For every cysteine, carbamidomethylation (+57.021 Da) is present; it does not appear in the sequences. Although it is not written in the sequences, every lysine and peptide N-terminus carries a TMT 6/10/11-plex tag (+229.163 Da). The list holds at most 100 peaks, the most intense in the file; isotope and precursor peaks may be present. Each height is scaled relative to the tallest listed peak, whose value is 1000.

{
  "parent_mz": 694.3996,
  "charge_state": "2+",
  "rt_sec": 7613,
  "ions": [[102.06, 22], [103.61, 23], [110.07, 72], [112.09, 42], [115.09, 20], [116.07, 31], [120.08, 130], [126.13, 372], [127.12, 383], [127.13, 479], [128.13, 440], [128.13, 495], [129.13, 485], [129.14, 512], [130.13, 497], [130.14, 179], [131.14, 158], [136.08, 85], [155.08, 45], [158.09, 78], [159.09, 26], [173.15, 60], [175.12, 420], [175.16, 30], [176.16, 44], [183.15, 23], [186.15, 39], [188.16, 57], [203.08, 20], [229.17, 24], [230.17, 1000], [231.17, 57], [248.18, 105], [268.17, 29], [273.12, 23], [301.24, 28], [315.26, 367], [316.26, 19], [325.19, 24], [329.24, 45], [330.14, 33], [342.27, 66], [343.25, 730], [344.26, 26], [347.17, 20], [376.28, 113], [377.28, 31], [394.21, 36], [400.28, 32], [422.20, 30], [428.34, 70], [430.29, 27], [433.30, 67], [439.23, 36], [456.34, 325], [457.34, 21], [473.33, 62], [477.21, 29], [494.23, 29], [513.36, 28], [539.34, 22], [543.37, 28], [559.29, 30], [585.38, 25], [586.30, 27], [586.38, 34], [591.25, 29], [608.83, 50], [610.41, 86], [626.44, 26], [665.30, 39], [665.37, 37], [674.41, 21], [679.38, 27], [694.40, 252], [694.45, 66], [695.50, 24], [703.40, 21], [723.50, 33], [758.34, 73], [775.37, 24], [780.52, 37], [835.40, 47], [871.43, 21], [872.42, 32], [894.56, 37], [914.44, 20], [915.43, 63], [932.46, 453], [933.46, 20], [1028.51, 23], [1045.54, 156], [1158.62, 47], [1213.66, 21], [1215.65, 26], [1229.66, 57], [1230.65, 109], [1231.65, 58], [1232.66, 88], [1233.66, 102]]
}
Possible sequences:
#1 IIPGIGNFGDR, probability 99%
Molecular formula: C60[13C]4H103N16[15N]O17
Mass error: +1.7 ppm
Matched intensity: 80%
Bonds covered: 9 of 10
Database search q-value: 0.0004
Species: Mus musculus
Marked peaks: [(112.09, "imm R-NH3"), (120.08, "imm F"), (126.13, "tag reporter"), (127.12, "tag reporter"), (127.13, "tag reporter"), (128.13, "tag reporter"), (128.13, "tag reporter"), (129.13, "tag reporter"), (129.14, "tag reporter"), (130.13, "tag reporter"), (130.14, "tag reporter"), (131.14, "tag reporter"), (155.08, "internal-PG"), (158.09, "y1-NH3"), (175.12, "y1"), (230.17, "tag ion"), (231.17, "tag ion iso1"), (268.17, "internal-IPG"), (273.12, "y2-NH3"), (315.26, "a1"), (316.26, "a1 iso1"), (325.19, "internal-PGIG"), (330.14, "y3-NH3"), (343.25, "b1"), (344.26, "b1 iso1"), (347.17, "y3"), (428.34, "a2"), (439.23, "internal-PGIGN"), (456.34, "b2"), (457.34, "b2 iso1"), (477.21, "y4-NH3"), (494.23, "y4"), (586.30, "internal-PGIGNF"), (591.25, "y5-NH3"), (610.41, "b4"), (665.30, "y6"), (694.40, "precursor²⁺"), (695.50, "a5"), (723.50, "b5"), (780.52, "b6"), (835.40, "y8"), (894.56, "b7"), (914.44, "y9-H2O"), (915.43, "y9-NH3"), (932.46, "y9"), (933.46, "y9 iso1"), (1028.51, "y10-NH3"), (1045.54, "y10")]

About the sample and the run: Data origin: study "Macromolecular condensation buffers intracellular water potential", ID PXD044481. Taxonomy: Mus musculus. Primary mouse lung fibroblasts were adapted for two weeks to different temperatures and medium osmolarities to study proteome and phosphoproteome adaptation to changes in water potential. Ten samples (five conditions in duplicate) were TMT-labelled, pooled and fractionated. The sample: material: primary lung fibroblasts; tmt channels: control, hypoosmotic, hyperosmotic, low temperature, high temperature (duplicates) mixed in one run. For digestion, trypsin was used. Spectra were acquired by HCD fragmentation; the instrument was Q Exactive.